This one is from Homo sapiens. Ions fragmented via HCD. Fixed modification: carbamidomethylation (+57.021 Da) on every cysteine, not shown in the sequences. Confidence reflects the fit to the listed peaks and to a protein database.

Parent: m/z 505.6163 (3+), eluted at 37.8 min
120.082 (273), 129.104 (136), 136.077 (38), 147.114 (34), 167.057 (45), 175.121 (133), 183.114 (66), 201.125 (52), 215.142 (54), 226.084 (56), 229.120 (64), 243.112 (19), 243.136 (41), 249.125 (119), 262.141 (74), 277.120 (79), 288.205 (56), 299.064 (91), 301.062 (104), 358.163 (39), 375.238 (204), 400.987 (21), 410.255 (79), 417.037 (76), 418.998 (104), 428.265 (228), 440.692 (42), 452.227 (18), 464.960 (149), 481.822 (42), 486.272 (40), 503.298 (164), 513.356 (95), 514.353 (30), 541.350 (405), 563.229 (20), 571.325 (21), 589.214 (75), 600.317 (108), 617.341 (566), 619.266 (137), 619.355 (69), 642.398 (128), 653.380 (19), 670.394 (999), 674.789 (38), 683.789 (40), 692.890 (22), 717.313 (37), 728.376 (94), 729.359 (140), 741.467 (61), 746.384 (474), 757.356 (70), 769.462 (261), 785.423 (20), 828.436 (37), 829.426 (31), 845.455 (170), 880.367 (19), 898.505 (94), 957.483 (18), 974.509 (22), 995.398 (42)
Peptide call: RIASLEVENQSLR (0.99)
Modifications: none
Elemental formula: C63H111N21O22
Precursor error: +3.8 ppm
Matched intensity: 68%
Bond coverage: 9 of 12
Species: Homo sapiens
Fragment annotation: 175.121 [y1], 288.205 [y2], 375.238 [y3], 503.298 [y4], 617.341 [y5], 746.384 [y6], 845.455 [y7], 428.265 [b4], 541.350 [b5], 670.394 [b6], 769.462 [b7], 898.505 [b8], 486.272 [y4-NH3], 600.317 [y5-NH3], 728.376 [y6-H2O], 729.359 [y6-NH3], 410.255 [b4-H2O], 513.356 [a5], 642.398 [a6], 741.467 [a7], 183.114 [SL-H2O internal], 201.125 [SL internal], 215.142 [LE-CO internal], 229.120 [EV internal], 243.112 [NQ internal], 243.136 [LE internal], 358.163 [EVE internal]